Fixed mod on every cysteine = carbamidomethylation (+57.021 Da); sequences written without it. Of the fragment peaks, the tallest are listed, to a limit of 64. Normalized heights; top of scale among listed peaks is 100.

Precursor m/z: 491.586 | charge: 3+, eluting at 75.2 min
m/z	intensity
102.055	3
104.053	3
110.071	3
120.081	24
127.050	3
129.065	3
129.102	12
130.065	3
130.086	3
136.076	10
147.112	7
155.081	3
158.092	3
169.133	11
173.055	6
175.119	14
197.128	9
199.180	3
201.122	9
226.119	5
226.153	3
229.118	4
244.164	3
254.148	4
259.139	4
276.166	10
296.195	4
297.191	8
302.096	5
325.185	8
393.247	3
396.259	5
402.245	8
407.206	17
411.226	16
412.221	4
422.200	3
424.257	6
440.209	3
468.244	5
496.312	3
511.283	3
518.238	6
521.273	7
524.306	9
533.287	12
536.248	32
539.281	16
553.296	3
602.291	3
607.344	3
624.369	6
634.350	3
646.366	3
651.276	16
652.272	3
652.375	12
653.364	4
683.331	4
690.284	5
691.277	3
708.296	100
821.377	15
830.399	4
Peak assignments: y1 175.119 | y2 276.166 | y3 407.206 | y4 536.248 | y5 651.276 | y6 708.296 | y7 821.377 | b2 129.065 | b3 226.119 | b4 325.185 | b5 424.257 | b6 539.281 | y1-NH3 158.092 | y2-NH3 259.139 | y4-H2O 518.238 | y6-H2O 690.284 | y6-NH3 691.277 | b6-H2O 521.273 | b7-H2O 634.350 | a4 297.191 | a5 396.259 | a6 511.283 | int. GP 155.081 | int. PV-CO 169.133 | int. GD 173.055 | int. PV 197.128 | int. DI-CO 201.122 | int. DI 229.118 | int. GPV 254.148 | int. PVV 296.195 | int. GDE 302.096 | int. PVVD 411.226 | int. PVVDI 524.306 | imm E 102.055 | imm M 104.053
Suggested sequence: AGPVVDILGDEMTR (confidence 0.99)
Modified residues: none | Formula: C62H105N17O22S | Intensity explained: 70% | Bonds covered: 12 of 13 | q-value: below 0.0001 | From protein: Isocitrate dehydrogenase [NADP] (A0A7M7GAJ9) | Location: 77-90 | Organism: Nasonia vitripennis

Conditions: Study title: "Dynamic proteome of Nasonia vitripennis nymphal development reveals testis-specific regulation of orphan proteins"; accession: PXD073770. organism=Nasonia vitripennis. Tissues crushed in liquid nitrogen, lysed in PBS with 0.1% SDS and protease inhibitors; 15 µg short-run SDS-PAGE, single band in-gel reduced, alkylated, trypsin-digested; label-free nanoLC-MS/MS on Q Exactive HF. The enzyme used for digestion was trypsin. Acquisition instrument: Q Exactive HF.